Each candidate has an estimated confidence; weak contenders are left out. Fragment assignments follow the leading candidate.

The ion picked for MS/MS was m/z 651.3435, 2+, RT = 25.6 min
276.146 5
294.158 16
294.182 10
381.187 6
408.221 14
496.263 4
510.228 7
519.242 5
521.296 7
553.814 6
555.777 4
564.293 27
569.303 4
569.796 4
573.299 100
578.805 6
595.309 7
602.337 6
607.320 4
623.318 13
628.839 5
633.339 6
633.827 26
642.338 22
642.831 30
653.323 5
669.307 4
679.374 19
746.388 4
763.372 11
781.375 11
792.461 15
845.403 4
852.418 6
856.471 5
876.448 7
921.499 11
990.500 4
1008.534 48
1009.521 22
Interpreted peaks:
294.18	y2 +FK
408.22	y3 +N
679.37	y6 +GTL
792.46	y7 +L
921.50	y8 +E
1008.53	y9 +S
573.30	y10(2+) +H
294.16	b3 +GVH
381.19	b4 +S
510.23	b5 +E
623.32	b6 +L
781.38	b8 +GT
496.26	y9-17(2+)
564.29	y10-18(2+)
276.15	b3-18
763.37	b8-18
876.45	b9-18
990.50	b10-18
642.34	precursor-18(2+)
642.83	precursor-17(2+)
Sequence: GVHSELGTLNFK
Match confidence: 99%
Modifications: none | Elemental formula: C58H92N16O18 | Mass error: -3.9 ppm | Backbone bonds with an ion: 8 of 11 | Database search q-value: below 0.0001 | Order not fixed by the main ion series: G1-V2, G7-T8, F11-K12

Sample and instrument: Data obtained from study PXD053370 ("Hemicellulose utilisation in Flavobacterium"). The sample under study is from Flavobacterium sp. F52. Digestion was done with trypsin. Which instrument? Orbitrap Fusion.